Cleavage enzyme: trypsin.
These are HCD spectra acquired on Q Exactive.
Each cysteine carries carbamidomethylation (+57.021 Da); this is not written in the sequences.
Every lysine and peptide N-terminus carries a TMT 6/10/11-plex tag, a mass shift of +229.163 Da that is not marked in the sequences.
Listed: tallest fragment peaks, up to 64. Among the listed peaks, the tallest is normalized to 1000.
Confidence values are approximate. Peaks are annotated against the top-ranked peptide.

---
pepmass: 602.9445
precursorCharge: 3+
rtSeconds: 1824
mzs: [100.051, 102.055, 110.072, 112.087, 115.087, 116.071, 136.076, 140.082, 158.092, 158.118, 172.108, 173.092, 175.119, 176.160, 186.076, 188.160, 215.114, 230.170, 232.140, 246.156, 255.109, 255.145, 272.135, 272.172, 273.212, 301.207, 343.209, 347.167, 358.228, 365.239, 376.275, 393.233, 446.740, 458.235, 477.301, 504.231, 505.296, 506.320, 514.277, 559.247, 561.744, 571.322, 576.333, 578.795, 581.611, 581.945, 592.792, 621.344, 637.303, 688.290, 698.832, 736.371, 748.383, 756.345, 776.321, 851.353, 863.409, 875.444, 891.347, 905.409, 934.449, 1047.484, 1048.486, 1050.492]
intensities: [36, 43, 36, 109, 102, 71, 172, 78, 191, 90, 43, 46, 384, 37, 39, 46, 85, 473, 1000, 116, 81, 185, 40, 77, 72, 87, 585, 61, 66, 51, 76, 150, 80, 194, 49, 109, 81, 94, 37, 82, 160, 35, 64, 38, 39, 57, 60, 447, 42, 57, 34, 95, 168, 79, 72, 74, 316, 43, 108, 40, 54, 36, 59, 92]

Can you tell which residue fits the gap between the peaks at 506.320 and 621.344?
Gap: 115.024 | Match: aspartate (D) | Residue mass: 115.027

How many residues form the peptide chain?
The peptide is 12 residues long.

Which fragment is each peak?
175.119: y1 +R, 232.140: y2 +G, 347.167: y3 +D, 393.233: b1 +Y, 506.320: b2 +L, 621.344: b3 +D, 736.371: b4 +D, 446.740: b5++ +R, 592.792: b7++ +YE, 158.092: y1-NH3, 215.114: y2-NH3, 559.247: y5-CH4SO, 688.290: y6-CH4SO, 851.353: y7-CH4SO, 875.444: b5-NH3, 365.239: a1, 581.611: p-CH4SO+++, 102.055: imm. E, 112.087: imm. R-NH3, 136.076: imm. Y, 230.170: whole tag, 581.945: p-CH4SO+++ isotope

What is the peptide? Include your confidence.
* YLDDRYEM[Oxidation]EDGR (confidence 99%)

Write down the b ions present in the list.
b1, b2, b3, b4, b5 and b7.

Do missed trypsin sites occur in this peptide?
Number missed: 1, directly after R5.

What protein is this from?
Adenylate cyclase type 9 (Adcy9, P51830), residues 538 to 549.